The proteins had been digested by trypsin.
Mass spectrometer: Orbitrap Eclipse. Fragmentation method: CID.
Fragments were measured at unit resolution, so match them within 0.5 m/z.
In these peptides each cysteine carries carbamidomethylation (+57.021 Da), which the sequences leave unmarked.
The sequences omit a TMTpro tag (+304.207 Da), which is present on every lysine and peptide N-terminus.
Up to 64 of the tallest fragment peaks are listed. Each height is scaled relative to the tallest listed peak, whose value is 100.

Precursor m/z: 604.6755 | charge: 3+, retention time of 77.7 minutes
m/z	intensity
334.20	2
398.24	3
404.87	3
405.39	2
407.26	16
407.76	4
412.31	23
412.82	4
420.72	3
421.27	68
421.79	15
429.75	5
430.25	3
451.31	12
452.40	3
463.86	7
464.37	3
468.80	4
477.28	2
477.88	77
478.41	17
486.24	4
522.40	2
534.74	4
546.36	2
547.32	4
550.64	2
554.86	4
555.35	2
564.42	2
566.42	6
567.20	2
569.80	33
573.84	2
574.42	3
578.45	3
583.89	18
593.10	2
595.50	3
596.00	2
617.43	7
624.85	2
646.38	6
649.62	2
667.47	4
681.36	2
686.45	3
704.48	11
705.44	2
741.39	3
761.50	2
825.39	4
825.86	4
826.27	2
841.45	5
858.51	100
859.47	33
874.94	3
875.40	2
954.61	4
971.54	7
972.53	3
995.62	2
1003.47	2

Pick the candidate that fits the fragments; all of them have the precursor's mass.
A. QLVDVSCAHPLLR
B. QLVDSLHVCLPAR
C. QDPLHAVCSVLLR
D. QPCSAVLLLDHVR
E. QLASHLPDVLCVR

Option: E; peptide: QLASHLPDVLCVR. How many b and y ions does each candidate match? 4 for A, 2 for B, 1 for C, 0 for D and 16 for E.

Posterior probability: 0.99
Fragment assignments:
547.32 → y4
646.38 → y5
761.50 → y6
858.51 → y7
429.75 → y7++
971.54 → y8
486.24 → y8++
554.86 → y9++
546.36 → b2
617.43 → b3
704.48 → b4
841.45 → b5
421.27 → b5++
954.61 → b6
477.88 → b6++
583.89 → b8++
686.45 → b4-H2O
412.31 → b5-H2O++
405.39 → a1
705.44 → b4 iso1
859.47 → y7 iso1
972.53 → y8 iso1